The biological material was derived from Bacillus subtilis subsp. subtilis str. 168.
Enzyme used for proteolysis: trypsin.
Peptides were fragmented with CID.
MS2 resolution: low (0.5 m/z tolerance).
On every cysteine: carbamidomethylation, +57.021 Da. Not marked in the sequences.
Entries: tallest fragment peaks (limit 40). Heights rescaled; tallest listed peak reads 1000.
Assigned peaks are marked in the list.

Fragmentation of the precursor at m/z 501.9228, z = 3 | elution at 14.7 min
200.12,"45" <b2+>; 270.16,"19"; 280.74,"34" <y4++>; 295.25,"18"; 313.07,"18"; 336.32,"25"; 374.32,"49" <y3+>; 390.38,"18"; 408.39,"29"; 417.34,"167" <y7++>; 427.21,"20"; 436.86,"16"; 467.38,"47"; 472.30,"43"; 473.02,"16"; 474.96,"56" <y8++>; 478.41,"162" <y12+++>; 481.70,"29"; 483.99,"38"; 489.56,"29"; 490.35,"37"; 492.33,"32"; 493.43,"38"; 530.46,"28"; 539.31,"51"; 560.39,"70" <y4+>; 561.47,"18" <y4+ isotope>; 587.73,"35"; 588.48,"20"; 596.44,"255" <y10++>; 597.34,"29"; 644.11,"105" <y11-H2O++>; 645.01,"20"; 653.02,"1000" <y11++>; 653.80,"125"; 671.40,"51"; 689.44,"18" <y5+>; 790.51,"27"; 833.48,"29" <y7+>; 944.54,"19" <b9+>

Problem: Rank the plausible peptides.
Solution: {"AKLNEDGSEWAKR": 0.99}